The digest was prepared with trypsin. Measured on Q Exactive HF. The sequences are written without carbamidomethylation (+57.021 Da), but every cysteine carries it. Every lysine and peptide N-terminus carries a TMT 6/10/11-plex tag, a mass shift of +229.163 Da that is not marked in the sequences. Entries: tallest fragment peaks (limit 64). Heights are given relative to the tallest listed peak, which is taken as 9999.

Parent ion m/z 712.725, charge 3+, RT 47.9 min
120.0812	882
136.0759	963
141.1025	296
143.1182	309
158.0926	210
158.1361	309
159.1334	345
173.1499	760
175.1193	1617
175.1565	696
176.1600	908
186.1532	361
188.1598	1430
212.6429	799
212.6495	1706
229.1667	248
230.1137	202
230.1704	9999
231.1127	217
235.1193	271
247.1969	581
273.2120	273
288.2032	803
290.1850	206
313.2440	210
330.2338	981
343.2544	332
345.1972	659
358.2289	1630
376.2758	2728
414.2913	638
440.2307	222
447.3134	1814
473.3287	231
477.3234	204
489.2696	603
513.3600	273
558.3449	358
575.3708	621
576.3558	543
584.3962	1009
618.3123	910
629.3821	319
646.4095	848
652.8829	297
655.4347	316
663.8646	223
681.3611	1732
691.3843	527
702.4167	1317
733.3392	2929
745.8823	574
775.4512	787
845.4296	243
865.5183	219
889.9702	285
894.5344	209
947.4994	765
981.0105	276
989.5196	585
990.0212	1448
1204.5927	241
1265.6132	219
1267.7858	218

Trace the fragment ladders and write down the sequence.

Precursor (3+) at m/z 712.725: neutral mass 2135.153 Da.

y series, read from the C-terminus, starting from water plus a proton (19.018):
y1 376.2758: +357.2580 = K(+229.16)
y2 447.3134: +71.0376 = A
y3 575.3708: +128.0574 = Q
y4 646.4095: +71.0387 = A
y5 775.4512: +129.0417 = E
y7 947.4994: +172.0482 = maybe D + G; order not shown
Between the last y ion and the whole peptide (MH+): 1188.66 = an unread stretch

b series, reading in from the N-terminus, initial value a proton (1.007):
b1 358.2289: +357.2216 = Q with the terminal +229.16
b2 489.2696: +131.0407 = M
b3 618.3123: +129.0427 = E
b4 733.3392: +115.0269 = D

b 733.3392 plus y 947.4994 differs from the neutral mass plus two protons by 456.33 = maybe K(+229.16) + V; order not shown

Putting the steps together: QMED(456.33 Da)(172.0482 Da)EAQAK. This is not a full sequence.

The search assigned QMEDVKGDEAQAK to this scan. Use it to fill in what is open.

VK[+229.1629] accounts for the 456.33 gap (calc. 456.326).
GD accounts for the 172.0482 gap (calc. 172.048).
The whole peptide comes to 2135.150 Da, against 2135.153 measured.

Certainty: very high
Matched peaks: {"y1 +K": 376.2758, "y2 +A": 447.3134, "y3 +Q": 575.3708, "y4 +A": 646.4095, "y5 +E": 775.4512, "y7 +GD": 947.4994, "y8(2+) +K": 652.8829, "y9(2+) +V": 702.4167, "y12(2+) +MED": 889.9702, "b1 +Q": 358.2289, "b2 +M": 489.2696, "b3 +E": 618.3123, "b4 +D": 733.3392, "b8(2+)": 681.3611, "b9(2+) +E": 745.8823, "b11(2+) +AQ": 845.4296, "y3-17": 558.3449, "y4-17": 629.3821, "a1": 330.2338, "whole tag": 230.1704}